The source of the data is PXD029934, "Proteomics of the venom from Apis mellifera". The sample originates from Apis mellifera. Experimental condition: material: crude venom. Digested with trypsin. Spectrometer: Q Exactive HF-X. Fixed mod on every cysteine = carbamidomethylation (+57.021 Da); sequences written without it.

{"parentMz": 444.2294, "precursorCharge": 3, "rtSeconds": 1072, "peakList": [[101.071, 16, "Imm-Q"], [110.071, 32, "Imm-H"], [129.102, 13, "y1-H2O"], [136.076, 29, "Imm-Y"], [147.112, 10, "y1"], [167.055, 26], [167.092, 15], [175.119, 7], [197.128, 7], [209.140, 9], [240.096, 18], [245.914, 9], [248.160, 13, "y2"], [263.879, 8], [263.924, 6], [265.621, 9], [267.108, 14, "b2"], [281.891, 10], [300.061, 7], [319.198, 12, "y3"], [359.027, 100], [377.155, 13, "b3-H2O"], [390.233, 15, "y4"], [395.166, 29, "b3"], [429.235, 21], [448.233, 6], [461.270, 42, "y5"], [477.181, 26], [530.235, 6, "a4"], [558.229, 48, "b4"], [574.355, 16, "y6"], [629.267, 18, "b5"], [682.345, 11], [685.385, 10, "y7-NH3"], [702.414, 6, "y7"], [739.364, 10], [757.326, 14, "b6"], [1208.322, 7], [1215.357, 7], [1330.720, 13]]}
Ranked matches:
1. HEQYAQIAAATK	0.99
Formula: C58H91N17O19
Monoisotopic mass: 1329.6677 Da
Explained intensity: 52%
Protein: Endoplasmic reticulum resident protein 29 (724341, A0A7M7LSQ8)
Position in protein: 54-65
Organism: Apis mellifera
Stretches of unproven order: H1-E2